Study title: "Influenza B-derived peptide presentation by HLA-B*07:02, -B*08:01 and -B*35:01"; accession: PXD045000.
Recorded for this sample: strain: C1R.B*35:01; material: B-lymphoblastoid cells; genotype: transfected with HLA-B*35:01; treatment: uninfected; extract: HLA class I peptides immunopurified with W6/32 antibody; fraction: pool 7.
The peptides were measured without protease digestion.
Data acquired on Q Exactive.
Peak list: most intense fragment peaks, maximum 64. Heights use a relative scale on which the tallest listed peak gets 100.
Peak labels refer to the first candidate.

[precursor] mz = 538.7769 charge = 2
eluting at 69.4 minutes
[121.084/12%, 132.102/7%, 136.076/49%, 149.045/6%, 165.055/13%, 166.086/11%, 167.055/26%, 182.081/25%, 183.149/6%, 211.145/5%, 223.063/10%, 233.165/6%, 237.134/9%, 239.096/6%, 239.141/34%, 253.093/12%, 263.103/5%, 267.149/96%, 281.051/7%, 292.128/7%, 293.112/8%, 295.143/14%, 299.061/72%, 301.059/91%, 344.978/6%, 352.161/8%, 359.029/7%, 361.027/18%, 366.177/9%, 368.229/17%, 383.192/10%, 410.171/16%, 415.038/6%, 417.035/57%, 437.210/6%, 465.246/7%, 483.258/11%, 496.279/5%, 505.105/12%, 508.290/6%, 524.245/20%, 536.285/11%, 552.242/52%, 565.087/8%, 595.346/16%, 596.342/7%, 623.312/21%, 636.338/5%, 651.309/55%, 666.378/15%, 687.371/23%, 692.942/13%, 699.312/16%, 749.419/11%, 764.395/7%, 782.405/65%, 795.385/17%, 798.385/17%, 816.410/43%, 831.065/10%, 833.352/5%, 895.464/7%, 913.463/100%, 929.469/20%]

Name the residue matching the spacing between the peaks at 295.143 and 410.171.
The step is 115.028; aspartate (D) has residue mass 115.027 and matches it.

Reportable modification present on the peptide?
No modification to report.

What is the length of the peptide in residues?
9 residues in total.

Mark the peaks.
132.102 = y1; 267.149 = a2; 295.143 = b2; 352.161 = DHV internal; 366.177 = LDH internal; 368.229 = y3; 410.171 = b3; 465.246 = y4-H2O; 483.258 = y4; 596.342 = y5; 764.395 = y7-H2O; 782.405 = y7; 929.469 = y8

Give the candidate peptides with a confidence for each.
FFDALDHVI (prob. 0.99)